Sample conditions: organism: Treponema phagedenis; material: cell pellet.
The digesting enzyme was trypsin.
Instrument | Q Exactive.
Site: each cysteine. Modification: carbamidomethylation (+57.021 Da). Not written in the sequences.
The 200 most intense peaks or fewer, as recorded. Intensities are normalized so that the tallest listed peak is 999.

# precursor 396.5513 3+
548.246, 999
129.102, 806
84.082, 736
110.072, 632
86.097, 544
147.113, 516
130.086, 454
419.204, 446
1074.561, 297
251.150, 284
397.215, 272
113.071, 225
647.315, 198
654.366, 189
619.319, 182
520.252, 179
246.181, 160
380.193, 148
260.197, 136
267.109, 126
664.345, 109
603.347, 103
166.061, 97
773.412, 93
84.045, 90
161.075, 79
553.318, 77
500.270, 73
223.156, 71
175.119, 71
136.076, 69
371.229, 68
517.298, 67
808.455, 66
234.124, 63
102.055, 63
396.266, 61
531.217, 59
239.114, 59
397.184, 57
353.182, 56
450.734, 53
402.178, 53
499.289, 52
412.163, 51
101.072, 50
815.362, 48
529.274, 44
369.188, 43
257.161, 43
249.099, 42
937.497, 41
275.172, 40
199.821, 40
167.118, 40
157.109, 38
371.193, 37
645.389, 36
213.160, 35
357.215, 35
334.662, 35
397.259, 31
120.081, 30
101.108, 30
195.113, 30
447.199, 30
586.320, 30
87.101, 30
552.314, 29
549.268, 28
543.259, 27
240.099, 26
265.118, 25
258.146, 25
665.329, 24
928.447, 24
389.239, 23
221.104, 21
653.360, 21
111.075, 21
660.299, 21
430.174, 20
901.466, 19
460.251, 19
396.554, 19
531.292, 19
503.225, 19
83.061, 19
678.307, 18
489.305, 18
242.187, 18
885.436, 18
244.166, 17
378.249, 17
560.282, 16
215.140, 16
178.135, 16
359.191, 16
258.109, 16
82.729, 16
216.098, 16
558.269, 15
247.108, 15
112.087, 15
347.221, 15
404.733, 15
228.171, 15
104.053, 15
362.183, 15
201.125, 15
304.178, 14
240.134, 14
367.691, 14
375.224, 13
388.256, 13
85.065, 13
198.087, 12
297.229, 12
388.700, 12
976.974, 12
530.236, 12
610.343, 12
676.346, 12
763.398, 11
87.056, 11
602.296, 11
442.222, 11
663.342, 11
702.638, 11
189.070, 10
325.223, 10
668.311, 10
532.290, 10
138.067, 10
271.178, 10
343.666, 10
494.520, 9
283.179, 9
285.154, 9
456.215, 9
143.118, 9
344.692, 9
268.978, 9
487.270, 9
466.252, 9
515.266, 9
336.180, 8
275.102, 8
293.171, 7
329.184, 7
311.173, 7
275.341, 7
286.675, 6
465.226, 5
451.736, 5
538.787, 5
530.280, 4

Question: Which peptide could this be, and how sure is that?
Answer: LHEYKQELK
Certainty: almost certain, 99%

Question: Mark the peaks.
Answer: imm(E-H2O) (84.045), imm(K-NH3) (84.082), imm(L/I) (86.097), imm(L/I) M+1 (87.101), imm(Q) (101.072), imm(K) (101.108), imm(E) (102.055), imm(H) (110.072), imm(H) M+1 (111.075), y1-H2O (129.102), y1-NH3 (130.086), imm(Y) (136.076), y1 (147.113), a2 (223.156), y2-H2O (242.187), b2 (251.150), y2 (260.197), b5++ (336.180), int. QEL-H2O (353.182), b3-H2O (362.183), int. QEL (371.193), y3-H2O (371.229), b3 (380.193), y3 (389.239), precursor+++ (396.554), y6++ (404.733), int. HEY-H2O (412.163), int. HEY (430.174), b7-NH3++ (456.215), y7-H2O++ (460.251), y4-H2O (499.289), y4-NH3 (500.270), a4 (515.266), y4 (517.298), y8-NH3++ (529.274), b4 (543.259), int. EYKQ (549.268), int. HEYK (558.269), y5 (645.389), y6 (808.455), b7 (928.447), y7 (937.497), y8 (1074.561)

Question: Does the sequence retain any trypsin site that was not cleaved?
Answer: 1, namely after K5.

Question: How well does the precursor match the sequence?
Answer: m/z calculated: 396.5522. Resulting error: -2.1 ppm.

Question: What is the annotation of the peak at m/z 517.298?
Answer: Peak m/z 517.298 -> y4: the last 4 residues (QELK), charge 1+.